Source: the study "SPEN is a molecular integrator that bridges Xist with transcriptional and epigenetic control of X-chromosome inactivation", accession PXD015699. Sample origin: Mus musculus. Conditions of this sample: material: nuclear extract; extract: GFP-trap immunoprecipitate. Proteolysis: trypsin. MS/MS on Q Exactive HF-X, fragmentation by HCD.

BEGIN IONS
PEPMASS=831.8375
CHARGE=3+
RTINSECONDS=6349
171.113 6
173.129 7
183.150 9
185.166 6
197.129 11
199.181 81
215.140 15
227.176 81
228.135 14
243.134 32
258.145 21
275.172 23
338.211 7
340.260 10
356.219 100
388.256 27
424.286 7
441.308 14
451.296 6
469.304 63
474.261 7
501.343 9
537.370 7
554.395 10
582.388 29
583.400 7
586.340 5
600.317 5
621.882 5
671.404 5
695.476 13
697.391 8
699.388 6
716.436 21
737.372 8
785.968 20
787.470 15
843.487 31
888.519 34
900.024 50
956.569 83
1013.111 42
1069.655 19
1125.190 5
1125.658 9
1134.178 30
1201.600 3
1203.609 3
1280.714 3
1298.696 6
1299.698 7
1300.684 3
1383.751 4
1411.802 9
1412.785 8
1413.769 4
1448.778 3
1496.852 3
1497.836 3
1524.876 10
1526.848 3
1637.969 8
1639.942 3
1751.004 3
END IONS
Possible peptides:
- LLELILLDQTVRVVTAGSAILQK	99%
Modified residues: none
Elemental formula: C113H201N29O33
Bond coverage: 14 of 22
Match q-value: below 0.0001
From protein: Protein virilizer homolog (Virma, A2AIV2)
Precursor neutral mass: 2492.491 Da
Explained peaks: b3 (356.219) | y18^2 (956.569) | b2 (227.176) | a2 (199.181) | b4 (469.304) | y17^2 (900.024) | y19^2 (1013.111) | y9 (888.519) | int. LE (243.134) | y16^2 (843.487) | y21^2 (1134.178) | b5 (582.388) | y3 (388.256) | y2 (275.172) | y7 (716.436) | y2-NH3 (258.145) | y15^2 (785.968) | y20^2 (1069.655) | y8 (787.470) | int. LE-CO (215.140) | a4 (441.308) | b6 (695.476) | int. LIL (340.260) | a5 (554.395) | y4 (501.343) | y21-NH3^2 (1125.658) | b3-H2O (338.211) | b4-H2O (451.296) | y12^2 (621.882)